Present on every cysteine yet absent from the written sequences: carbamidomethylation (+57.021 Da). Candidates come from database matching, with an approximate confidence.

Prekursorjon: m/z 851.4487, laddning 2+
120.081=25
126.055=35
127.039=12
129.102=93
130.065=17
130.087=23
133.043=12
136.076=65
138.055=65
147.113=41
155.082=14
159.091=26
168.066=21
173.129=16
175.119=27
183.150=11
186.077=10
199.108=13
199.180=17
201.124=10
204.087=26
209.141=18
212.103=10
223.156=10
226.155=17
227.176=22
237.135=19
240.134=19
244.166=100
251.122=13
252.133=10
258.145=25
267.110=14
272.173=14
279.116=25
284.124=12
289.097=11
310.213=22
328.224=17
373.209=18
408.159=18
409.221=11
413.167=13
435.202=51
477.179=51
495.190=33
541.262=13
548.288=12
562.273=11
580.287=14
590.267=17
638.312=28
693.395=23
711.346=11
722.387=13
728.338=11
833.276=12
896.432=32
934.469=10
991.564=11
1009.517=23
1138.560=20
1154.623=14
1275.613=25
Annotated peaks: 147.11: y1, 435.20: y3, 548.29: y4, 711.35: y5, 896.43: y7, 1009.52: y8, 1138.56: y9, 1275.61: y10, 638.31: y10 2+, 227.18: b2, 328.22: b3, 693.40: b6, 991.56: b9, 1154.62: b10, 129.10: y1-H2O, 130.09: y1-NH3, 258.15: y2-NH3, 310.21: b3-H2O, 199.18: a2, 133.04: immonium C(cam), 136.08: immonium Y
Proposed sequence: LLTVHEIGQYICQK, 90%
Formula: C76H124N20O22S | Precursor mass error: -5.4 ppm | Matched intensity: 40% | Bond coverage: 10 of 13 | Protein: Acyl carrier protein (M513_01133, A0A085NN80) | Residues: 130-143

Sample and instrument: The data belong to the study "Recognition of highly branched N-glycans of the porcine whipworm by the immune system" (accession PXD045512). The origin of the sample is Trichuris suis. The digesting enzyme was trypsin. The experiment used Q Exactive as its mass spectrometer.